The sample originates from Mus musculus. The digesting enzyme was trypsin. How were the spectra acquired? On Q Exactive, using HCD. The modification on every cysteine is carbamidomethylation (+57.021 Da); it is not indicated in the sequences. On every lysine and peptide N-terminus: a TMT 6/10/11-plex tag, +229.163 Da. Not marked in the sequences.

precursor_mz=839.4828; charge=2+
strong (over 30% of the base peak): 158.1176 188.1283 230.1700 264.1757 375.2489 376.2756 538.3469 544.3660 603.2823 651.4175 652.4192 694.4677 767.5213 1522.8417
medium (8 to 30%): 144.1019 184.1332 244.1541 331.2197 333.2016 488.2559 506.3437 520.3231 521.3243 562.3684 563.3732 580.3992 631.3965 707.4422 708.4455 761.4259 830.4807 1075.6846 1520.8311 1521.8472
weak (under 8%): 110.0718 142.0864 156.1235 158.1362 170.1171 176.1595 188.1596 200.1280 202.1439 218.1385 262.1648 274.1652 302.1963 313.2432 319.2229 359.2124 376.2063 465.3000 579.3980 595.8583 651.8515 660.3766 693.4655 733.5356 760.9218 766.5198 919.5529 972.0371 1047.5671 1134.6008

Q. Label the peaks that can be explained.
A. 376.2756: y1 +K, 544.3660: y3 +PA, 631.3965: y4 +S, 1075.6846: y6 +SK, 538.3469: y6^2, 595.8583: y7^2 +D, 660.3766: y8^2 +E, 359.2124: b1 +E, 488.2559: b2 +E, 603.2823: b3 +D, 1047.5671: b5 +SK, 1134.6008: b6 +S, 651.8515: b8^2 +PA, 331.2197: a1, 830.4807: p-H2O^2, 230.1700: whole tag

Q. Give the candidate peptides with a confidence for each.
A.
1) EEDSKSPAK: near certain, 98%

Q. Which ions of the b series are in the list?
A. b1, b2, b3, b5, b6 and b8.

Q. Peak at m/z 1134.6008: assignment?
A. The annotation at m/z 1134.6008 is b6, which stands for the first 6 residues (EEDSKS), charge 1+.

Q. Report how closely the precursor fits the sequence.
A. The expected m/z is 839.4850, making the error -2.6 ppm.

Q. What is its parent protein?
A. 182 kDa tankyrase-1-binding protein (Tnks1bp1, P58871), residues 209 to 217.